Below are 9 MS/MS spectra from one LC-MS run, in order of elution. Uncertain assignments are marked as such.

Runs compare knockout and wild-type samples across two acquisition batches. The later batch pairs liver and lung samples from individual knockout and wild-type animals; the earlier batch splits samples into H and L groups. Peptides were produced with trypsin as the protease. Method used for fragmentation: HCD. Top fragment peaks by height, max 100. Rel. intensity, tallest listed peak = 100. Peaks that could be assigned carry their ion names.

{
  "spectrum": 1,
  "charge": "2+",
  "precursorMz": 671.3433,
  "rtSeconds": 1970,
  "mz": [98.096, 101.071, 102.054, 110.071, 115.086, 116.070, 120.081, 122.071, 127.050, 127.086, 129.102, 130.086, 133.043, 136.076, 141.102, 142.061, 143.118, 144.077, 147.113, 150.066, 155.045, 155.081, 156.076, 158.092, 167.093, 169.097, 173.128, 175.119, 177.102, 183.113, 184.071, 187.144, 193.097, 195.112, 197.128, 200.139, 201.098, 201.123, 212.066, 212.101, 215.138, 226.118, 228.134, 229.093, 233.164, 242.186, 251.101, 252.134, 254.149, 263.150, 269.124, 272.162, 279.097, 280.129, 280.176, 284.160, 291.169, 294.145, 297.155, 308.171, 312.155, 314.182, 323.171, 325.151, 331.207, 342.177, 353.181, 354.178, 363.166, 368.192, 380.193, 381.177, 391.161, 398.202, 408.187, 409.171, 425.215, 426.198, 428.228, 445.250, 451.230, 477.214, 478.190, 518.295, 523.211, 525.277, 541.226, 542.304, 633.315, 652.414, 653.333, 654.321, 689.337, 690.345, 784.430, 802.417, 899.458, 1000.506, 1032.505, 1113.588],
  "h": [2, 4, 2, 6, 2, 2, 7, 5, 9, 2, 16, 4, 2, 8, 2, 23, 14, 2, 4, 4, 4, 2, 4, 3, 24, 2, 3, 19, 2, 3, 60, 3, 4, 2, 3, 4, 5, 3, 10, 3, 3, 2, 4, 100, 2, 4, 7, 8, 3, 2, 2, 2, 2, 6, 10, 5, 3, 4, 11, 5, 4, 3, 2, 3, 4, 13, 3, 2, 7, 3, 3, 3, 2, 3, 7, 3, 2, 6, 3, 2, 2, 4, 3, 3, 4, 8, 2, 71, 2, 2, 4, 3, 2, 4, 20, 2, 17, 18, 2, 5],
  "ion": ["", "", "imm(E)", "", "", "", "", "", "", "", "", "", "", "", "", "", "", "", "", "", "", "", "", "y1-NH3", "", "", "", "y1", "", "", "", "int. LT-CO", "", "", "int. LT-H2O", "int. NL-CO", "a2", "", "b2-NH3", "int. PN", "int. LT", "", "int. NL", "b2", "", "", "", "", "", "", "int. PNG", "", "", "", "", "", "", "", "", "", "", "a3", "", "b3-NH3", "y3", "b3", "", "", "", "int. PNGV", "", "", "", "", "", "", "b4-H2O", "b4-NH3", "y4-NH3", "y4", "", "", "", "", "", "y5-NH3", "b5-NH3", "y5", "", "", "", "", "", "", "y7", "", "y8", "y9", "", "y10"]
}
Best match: (cam)-GNLTDLEPNGVR - 65%

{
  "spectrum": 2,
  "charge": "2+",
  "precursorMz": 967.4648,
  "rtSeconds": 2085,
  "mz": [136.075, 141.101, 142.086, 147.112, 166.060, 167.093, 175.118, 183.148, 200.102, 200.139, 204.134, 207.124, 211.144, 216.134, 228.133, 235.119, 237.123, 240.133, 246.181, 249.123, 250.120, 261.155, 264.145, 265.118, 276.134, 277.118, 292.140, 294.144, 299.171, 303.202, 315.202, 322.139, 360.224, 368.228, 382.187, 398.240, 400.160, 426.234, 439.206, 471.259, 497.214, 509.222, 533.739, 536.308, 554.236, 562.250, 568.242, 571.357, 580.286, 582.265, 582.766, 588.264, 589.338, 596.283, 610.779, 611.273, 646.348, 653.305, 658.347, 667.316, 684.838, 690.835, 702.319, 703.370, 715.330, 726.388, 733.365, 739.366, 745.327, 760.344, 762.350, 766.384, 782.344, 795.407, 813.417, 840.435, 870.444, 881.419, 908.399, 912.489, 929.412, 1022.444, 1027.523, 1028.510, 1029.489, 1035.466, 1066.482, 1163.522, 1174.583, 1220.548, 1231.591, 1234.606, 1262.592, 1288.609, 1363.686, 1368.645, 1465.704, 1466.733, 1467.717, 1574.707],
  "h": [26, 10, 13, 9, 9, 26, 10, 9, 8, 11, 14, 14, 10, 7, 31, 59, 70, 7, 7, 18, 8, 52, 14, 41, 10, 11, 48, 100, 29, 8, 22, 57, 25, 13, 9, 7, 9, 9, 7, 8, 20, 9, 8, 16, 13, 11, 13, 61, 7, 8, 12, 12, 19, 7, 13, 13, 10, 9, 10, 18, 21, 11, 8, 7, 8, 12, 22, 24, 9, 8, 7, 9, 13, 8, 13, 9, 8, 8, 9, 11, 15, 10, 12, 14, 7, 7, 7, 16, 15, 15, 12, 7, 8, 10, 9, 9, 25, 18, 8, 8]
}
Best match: no peptide assigned

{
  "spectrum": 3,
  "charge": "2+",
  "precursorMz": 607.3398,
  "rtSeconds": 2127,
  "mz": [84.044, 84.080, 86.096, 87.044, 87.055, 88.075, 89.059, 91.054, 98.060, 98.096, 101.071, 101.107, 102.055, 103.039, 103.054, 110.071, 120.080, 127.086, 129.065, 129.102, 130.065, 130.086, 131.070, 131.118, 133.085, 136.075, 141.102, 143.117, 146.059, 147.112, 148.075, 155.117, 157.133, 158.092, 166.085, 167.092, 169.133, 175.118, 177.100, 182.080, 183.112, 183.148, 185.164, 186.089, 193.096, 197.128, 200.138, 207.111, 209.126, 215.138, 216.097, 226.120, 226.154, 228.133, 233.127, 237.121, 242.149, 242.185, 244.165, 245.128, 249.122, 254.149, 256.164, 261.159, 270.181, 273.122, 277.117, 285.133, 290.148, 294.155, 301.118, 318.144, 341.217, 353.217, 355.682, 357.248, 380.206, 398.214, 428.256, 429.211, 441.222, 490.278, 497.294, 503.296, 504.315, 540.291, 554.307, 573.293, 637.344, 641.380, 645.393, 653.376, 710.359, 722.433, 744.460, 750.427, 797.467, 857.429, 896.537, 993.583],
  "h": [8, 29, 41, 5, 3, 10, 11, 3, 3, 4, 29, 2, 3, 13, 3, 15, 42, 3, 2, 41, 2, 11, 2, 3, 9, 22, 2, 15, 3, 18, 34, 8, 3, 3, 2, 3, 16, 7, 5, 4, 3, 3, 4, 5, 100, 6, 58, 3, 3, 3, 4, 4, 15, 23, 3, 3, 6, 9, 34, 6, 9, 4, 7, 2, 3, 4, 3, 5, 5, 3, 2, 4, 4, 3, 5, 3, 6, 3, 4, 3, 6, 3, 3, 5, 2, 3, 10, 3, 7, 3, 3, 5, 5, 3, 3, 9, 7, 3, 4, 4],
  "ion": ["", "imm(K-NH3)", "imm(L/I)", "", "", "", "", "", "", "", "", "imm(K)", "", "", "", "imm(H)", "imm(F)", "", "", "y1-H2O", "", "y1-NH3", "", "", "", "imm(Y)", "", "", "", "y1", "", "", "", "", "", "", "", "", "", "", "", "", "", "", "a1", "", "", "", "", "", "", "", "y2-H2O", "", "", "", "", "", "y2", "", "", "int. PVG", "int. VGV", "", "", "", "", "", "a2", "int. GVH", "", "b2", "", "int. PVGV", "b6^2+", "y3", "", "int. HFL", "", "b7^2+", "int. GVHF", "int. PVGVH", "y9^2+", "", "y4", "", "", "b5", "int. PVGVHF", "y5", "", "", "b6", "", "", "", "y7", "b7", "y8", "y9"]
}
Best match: (cam)-YPVGVHFLPK - 85%
Molecular formula: C60H88N14O13
Precursor mass error: -0.4 ppm

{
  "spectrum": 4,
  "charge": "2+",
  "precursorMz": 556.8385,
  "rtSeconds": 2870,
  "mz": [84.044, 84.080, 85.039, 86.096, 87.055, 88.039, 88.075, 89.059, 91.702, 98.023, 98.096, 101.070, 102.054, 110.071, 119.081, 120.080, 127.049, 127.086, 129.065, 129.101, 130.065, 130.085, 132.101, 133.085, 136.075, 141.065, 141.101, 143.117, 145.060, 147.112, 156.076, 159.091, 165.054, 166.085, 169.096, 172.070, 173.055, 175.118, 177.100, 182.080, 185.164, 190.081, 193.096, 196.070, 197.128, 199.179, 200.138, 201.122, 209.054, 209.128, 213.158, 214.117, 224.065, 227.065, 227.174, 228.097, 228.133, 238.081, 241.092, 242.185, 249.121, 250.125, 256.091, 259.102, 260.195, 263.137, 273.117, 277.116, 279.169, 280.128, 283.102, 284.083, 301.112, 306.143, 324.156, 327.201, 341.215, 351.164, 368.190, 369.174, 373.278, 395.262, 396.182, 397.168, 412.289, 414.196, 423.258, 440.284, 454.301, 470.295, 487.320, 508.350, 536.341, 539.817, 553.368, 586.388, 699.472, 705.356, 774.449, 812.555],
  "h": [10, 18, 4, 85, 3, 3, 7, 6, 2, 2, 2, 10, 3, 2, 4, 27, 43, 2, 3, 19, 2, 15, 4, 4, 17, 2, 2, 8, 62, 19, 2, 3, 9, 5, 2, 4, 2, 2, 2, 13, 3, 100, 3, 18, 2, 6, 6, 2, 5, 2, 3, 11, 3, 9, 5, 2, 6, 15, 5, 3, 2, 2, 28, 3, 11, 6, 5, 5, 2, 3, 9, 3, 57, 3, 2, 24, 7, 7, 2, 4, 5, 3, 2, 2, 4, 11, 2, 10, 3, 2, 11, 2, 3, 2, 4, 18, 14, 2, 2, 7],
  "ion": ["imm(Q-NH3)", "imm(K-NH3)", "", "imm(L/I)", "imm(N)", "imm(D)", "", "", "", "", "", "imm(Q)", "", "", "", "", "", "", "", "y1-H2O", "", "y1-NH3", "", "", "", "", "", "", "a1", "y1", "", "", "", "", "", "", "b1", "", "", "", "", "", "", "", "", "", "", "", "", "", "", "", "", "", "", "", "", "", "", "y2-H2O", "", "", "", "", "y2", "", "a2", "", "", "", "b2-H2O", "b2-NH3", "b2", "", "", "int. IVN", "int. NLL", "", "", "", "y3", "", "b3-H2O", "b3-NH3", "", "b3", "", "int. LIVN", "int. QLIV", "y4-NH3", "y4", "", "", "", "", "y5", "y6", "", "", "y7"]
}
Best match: (cam)-DQLIVNLLK - 80%; else D(cam)QLIVNLLK - 5%
Localization is not certain.

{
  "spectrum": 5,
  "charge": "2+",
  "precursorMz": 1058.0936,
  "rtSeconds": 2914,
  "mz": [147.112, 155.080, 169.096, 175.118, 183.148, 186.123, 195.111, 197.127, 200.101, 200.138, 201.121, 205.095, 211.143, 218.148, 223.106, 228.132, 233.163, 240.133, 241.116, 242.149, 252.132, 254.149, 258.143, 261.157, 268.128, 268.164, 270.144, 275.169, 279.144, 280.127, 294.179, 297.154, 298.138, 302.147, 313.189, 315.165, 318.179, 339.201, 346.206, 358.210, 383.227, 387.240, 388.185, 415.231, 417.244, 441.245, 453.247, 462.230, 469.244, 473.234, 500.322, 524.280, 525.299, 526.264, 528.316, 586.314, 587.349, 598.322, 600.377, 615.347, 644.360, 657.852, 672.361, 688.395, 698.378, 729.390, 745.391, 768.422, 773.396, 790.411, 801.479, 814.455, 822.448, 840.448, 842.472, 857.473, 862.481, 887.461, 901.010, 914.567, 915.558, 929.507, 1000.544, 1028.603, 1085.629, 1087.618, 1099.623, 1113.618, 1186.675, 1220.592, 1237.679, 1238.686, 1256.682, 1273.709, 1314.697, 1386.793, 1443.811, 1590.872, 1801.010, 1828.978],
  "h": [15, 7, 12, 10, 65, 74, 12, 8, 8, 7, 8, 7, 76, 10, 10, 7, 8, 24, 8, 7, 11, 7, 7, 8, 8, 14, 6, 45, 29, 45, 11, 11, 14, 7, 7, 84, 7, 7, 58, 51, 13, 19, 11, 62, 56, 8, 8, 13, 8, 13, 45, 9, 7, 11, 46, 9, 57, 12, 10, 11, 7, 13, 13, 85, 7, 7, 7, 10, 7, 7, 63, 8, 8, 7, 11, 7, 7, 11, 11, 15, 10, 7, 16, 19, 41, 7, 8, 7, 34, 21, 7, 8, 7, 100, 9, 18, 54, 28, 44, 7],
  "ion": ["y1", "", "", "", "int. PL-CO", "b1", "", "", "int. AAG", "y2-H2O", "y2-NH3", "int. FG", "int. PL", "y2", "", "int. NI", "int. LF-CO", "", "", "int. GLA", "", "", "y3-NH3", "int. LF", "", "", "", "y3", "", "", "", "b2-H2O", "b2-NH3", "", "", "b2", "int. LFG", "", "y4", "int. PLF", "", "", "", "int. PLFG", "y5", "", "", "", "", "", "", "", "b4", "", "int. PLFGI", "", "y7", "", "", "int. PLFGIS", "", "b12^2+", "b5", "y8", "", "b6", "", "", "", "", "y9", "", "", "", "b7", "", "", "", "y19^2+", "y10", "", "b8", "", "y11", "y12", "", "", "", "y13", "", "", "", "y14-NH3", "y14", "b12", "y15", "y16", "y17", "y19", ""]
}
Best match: (cam)-KEPLFGISTGNIITGLAAGAK - 90%
Molecular formula: C95H159N25O29
Precursor mass error: -0.4 ppm

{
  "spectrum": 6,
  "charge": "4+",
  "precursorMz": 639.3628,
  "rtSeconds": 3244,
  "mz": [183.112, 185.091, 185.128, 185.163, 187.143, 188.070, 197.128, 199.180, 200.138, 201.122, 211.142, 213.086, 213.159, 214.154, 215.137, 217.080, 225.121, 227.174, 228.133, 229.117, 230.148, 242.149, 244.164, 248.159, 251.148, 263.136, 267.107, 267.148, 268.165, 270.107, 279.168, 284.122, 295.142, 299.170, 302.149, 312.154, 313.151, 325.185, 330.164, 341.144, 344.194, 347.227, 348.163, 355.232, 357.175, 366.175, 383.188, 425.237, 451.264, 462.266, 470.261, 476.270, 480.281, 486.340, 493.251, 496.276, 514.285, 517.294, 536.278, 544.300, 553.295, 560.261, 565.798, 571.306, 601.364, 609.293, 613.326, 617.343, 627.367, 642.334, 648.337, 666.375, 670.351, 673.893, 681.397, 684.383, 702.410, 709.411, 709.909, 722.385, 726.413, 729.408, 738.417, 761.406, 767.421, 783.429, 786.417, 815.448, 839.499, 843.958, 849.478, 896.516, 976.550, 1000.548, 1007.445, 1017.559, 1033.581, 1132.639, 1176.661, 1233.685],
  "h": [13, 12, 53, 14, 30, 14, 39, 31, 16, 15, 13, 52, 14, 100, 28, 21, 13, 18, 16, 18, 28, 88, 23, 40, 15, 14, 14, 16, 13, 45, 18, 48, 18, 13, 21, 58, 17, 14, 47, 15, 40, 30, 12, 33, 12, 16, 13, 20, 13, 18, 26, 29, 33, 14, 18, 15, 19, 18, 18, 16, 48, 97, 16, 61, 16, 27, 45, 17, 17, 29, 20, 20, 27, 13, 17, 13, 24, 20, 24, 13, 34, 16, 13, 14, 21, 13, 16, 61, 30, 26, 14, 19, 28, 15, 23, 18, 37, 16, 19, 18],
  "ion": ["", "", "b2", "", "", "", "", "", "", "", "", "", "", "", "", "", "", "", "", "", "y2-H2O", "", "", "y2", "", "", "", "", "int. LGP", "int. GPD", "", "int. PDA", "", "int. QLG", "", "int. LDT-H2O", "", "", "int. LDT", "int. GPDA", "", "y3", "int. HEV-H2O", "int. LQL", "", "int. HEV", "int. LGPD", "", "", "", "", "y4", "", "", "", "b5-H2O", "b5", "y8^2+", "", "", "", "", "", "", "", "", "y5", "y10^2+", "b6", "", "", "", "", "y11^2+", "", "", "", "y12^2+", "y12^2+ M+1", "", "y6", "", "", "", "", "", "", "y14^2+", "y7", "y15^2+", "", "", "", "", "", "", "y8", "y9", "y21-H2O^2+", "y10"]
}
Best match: ALLDTLQLGPDALTVH(cam)LIHEVTK - 45%; else ALLDTLQLGPDALTVHLIH(cam)EVTK - 15%; else (cam)-ALLDTLQLGPDALTVHLIHEVTK - 10%
Localization is not certain.

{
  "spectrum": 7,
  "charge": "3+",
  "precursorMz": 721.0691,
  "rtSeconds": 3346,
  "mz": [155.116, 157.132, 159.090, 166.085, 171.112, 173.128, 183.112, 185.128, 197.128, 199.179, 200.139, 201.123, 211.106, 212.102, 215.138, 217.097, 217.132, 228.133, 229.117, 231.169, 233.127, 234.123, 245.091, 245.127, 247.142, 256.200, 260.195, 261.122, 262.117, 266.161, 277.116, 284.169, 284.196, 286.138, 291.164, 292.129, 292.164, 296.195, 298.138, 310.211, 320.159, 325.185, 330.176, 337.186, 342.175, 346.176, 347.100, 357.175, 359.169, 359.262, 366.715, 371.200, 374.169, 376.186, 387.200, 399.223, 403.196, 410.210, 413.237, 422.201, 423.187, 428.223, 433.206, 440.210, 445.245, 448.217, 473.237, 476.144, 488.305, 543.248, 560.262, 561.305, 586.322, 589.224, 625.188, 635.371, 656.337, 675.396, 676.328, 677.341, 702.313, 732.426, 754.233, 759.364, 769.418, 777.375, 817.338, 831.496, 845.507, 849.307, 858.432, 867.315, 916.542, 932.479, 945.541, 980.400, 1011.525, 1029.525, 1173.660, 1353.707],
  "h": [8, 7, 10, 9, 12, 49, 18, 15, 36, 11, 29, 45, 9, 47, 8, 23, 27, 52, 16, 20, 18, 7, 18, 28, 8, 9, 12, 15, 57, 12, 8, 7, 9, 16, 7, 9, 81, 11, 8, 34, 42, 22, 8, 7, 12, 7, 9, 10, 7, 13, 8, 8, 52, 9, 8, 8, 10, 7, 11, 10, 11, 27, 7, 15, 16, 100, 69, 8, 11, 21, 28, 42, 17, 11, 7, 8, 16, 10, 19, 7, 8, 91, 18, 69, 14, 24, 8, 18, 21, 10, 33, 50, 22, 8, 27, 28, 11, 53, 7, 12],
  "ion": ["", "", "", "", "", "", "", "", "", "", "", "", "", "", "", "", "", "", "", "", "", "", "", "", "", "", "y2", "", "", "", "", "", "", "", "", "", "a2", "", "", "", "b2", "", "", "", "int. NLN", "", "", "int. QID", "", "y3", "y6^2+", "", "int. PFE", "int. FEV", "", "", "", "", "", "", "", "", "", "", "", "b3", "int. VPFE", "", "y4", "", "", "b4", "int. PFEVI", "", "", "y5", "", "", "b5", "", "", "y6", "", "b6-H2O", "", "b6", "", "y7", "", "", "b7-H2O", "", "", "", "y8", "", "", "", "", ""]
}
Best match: (cam)-VYQIDTVINLNVPFEVIK - 75%

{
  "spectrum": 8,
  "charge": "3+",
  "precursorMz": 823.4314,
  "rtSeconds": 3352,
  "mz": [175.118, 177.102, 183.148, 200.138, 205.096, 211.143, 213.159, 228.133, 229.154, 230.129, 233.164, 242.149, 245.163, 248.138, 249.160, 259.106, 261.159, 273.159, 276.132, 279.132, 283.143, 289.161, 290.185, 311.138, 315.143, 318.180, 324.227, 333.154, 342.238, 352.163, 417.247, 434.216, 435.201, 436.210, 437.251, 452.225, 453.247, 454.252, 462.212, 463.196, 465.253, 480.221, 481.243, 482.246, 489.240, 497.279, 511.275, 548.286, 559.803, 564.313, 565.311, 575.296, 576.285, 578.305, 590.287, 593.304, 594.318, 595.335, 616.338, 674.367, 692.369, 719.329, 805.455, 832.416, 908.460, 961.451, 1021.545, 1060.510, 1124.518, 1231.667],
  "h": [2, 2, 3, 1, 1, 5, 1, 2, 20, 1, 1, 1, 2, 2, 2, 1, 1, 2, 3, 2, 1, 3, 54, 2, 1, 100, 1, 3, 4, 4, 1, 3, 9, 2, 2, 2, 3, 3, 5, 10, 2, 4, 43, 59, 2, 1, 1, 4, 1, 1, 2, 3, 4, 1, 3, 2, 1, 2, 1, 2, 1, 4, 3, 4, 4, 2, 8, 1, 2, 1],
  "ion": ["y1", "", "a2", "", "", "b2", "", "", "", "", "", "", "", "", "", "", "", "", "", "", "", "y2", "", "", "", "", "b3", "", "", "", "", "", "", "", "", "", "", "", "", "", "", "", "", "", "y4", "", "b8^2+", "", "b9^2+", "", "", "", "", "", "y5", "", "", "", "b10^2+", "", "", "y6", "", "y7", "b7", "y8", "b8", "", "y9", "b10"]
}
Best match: IPLH(cam)FENIPLLYEIETAENR - 30%

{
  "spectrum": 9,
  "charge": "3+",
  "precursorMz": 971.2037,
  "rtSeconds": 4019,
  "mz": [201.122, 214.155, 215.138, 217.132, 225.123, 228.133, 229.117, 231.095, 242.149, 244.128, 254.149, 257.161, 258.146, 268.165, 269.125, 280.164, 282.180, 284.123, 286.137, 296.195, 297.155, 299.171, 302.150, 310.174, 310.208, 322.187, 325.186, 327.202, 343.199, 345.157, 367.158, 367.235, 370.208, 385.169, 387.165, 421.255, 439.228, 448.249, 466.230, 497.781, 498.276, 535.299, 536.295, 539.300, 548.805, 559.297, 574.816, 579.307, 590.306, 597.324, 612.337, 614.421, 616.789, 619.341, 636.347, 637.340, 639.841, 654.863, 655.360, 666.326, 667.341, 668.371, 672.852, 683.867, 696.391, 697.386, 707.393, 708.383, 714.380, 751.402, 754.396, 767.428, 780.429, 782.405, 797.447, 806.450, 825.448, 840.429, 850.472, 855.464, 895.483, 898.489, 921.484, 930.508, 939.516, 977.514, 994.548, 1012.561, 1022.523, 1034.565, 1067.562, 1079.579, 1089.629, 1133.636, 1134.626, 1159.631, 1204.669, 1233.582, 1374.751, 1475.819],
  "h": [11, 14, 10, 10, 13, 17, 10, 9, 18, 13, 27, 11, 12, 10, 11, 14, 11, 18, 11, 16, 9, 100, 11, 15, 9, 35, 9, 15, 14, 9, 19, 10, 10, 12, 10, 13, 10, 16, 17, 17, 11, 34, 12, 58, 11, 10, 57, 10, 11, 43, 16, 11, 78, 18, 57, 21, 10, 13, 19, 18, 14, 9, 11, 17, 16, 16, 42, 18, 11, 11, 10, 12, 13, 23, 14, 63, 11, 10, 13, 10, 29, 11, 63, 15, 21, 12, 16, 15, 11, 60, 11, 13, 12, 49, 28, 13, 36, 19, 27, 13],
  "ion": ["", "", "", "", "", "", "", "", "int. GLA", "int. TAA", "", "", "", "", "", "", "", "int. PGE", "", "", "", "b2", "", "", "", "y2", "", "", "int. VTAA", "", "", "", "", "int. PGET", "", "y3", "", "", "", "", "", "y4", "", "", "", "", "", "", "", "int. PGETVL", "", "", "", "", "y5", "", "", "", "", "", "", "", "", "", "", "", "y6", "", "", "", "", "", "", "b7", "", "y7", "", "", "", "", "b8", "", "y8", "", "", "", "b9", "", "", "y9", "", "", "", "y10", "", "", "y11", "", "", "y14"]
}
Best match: (cam)-IQPGETVLVTAAAGATGLAVIDVATNVFR - 20%; else IQPGE(cam)TVLVTAAAGATGLAVIDVATNVFR - 10%
Localization is not certain.